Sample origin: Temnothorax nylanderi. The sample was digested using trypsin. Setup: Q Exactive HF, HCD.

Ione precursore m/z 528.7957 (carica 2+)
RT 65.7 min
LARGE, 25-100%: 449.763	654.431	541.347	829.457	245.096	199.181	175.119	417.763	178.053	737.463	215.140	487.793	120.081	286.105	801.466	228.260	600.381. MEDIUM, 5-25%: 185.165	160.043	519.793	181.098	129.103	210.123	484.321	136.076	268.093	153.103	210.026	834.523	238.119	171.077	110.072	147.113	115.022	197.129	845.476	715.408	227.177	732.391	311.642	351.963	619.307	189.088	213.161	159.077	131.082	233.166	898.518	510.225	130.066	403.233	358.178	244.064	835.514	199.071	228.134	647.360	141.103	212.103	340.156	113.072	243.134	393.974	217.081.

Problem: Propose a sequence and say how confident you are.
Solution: GTPM(ox)IGPLVR
Estimated confidence: secure

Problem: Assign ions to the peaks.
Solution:
449.76,y8++
654.43,y6
541.35,y5
175.12,y1
417.76,y8-CH4SO++
737.46,y7-CH4SO
801.47,y7
519.79,parent-H2O++
484.32,y4
834.52,y8-CH4SO
238.12,b3-H2O
159.08,b2
131.08,a2
898.52,y8
358.18,internal PM(ox)I
228.13,a3

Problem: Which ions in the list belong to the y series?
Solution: y1, y4, y5, y6, y7 and y8.